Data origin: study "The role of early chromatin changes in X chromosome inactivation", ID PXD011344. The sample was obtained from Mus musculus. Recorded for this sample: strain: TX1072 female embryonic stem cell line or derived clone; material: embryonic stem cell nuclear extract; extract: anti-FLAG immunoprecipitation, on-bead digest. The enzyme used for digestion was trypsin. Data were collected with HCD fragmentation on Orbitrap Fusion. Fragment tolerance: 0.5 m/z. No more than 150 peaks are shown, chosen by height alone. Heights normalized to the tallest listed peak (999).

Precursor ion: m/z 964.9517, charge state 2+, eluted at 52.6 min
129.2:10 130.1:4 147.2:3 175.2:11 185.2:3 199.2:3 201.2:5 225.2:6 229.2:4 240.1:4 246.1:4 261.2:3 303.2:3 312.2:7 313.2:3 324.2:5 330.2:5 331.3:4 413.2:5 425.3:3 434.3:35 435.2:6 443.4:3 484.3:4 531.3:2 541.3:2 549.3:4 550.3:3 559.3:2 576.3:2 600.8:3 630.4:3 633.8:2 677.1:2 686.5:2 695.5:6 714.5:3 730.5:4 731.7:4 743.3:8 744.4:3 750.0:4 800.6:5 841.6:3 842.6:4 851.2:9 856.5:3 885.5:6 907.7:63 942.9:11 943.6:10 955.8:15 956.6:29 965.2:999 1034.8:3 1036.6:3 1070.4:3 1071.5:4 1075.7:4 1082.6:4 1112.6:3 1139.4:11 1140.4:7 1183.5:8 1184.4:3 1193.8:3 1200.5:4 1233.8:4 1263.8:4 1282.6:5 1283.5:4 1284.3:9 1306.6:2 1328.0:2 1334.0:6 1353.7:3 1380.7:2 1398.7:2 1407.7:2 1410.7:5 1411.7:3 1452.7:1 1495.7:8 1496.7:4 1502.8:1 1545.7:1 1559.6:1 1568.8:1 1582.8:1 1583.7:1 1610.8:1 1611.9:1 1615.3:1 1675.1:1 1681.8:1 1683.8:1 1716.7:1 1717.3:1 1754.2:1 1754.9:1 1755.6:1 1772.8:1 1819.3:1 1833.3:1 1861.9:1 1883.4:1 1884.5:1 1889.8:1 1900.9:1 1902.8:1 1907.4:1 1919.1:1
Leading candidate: DLTTAGAVTQCYRDMGAR - 0.99
Modifications: none
Molecular formula: C78H129N25O28S2
Theoretical neutral mass: 1927.8880 Da
Cleavages seen: 13 of 17
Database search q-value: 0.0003
Protein: Large ribosomal subunit protein eL20 (Rpl18a, P62717)
Species: Mus musculus
Residues whose order the peaks leave open: T9-R13
Assignments: y1 at 175.2, y2 at 246.1, y3 at 303.2, y4 at 434.3, y5 at 549.3, y10 at 1200.5, y10 2+ at 600.8, y13 2+ at 714.5, y14 2+ at 750.0, y15 2+ at 800.6, y16 2+ at 851.2, y17 2+ at 907.7, b3 at 330.2, b6 at 559.3, b7 at 630.4, b13 at 1380.7, b14 at 1495.7, b17 at 1754.9, y9-NH3 at 1082.6, y10-NH3 at 1183.5, y11-NH3 at 1282.6, y12-NH3 at 1353.7, y13-NH3 at 1410.7, b3-H2O at 312.2, b4-H2O at 413.2, b5-H2O at 484.3, b6-H2O at 541.3, a2 at 201.2, prec-H2O 2+ at 955.8, y4 isotope at 435.2, y10-NH3 isotope at 1184.4, y11-NH3 isotope at 1283.5, y13-NH3 isotope at 1411.7, b14 isotope at 1496.7